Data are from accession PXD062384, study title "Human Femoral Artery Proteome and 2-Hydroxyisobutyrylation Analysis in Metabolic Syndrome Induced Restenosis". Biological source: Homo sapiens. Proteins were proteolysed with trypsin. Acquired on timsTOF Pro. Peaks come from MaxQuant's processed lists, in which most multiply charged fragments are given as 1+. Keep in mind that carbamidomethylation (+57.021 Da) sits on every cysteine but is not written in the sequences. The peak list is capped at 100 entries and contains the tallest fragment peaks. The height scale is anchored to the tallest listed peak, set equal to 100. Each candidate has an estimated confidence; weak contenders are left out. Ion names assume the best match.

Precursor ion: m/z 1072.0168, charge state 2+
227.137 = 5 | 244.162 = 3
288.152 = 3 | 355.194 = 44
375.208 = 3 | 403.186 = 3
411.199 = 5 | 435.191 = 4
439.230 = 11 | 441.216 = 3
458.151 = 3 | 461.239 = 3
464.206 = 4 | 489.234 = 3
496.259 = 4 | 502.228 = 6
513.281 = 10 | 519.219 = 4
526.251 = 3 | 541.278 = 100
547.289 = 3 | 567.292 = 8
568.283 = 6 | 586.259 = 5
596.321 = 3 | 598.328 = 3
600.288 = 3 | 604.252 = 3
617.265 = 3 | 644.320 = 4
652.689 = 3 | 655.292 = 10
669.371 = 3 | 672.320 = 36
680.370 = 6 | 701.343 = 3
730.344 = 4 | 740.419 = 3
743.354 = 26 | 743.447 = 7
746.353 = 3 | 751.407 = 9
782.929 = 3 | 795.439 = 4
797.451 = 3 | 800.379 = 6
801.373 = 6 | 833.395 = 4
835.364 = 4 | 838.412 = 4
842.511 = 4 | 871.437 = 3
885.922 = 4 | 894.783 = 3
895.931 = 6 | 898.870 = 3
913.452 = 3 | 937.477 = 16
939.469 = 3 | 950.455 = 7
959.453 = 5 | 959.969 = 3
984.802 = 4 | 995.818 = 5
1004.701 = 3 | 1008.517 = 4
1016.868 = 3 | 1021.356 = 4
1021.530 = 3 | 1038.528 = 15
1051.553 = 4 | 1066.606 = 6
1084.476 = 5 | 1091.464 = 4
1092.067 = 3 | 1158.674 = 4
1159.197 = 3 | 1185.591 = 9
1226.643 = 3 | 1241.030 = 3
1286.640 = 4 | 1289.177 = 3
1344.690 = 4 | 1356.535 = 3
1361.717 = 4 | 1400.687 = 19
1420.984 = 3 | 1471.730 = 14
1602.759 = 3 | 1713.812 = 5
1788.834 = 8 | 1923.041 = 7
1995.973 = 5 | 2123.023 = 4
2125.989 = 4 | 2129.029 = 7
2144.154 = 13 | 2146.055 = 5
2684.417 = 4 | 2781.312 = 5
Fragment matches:
| m/z | ion |
|---|---|
| 439.230 | y3 +YTR |
| 567.292 | y4 +Q |
| 680.370 | y5 +L |
| 751.407 | y6 +A |
| 937.477 | y8 +GE |
| 1038.528 | y9 +T |
| 1185.591 | y10 +F |
| 1286.640 | y11 +T |
| 1400.687 | y13 +GG |
| 1471.730 | y14 +A |
| 1602.759 | y15 +M |
| 1788.834 | y16 +W |
| 227.137 | b2 +(+26.02)-SL |
| 355.194 | b3 +Q |
| 541.278 | b4 +W |
| 672.320 | b5 +M |
| 743.354 | b6 +A |
| 800.379 | b7 +G |
| 885.922 | y16-H2O^2 |
| 950.455 | y17-NH3^2 |
| 655.292 | b5-NH3 |
| 513.281 | a4 |
| 644.320 | a5 |
| 435.191 | int(FTGE) |
Proposed peptide: (+26.02)-SLQWMAGGTFTGEALQYTR [fairly confident]
Theoretical neutral mass: 2142.0204 Da
Intensity explained: 55%
Bonds covered: 14 of 18
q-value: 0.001
Source protein: Collagen alpha-1(VI) chain (COL6A1, P12109)